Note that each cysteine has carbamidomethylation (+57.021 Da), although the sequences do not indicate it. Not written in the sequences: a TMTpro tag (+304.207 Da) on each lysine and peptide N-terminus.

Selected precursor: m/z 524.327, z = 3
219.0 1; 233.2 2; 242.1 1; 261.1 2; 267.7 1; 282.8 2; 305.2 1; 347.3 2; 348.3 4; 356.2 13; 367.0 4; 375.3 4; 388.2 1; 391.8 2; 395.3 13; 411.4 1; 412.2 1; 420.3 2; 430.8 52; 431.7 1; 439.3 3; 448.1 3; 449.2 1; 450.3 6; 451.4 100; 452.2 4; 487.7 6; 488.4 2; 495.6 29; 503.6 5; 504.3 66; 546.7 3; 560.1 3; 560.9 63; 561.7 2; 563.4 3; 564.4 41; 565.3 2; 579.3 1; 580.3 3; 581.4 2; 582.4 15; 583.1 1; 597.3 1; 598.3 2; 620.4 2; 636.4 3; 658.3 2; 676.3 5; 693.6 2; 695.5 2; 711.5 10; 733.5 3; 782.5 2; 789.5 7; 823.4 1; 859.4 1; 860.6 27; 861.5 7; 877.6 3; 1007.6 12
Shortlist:
* EEILAFIK (near certain)
Formula: C62[13C]14H125N11[15N]4O19 | Calculated monoisotopic mass: 1569.9627 Da | Matched intensity: 76% | Bonds covered: 6 of 7 | Source protein: Geranylgeranyl transferase type-2 subunit beta (RABGGTB, P53611) | Order not shown by the fragments: E1-E2
Peaks accounted for:
- y2++, 282.8
- y3++, 356.2
- y4++, 391.8
- b4++, 395.3
- b5++, 430.8
- y1, 451.4
- y1 13C, 452.2
- b6++, 504.3
- b7++, 560.9
- b2, 563.4
- y2, 564.4
- y2 13C, 565.3
- b3, 676.3
- y3, 711.5
- y4, 782.5
- b4, 789.5
- b5, 860.6
- b5 13C, 861.5
- b6, 1007.6

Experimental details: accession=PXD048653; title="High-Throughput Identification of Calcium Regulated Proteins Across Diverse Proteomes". The sample originates from Homo sapiens. Experimental condition: strain: HEK293T; material: cell lysate, soluble fraction after heating; treatment: thermal gradient 42-62 °C (PISA); fraction: 2. Proteins were cut into peptides with trypsin. How were the spectra acquired? On Orbitrap Eclipse, using CID. Expect fragment mass errors of up to 0.5 m/z.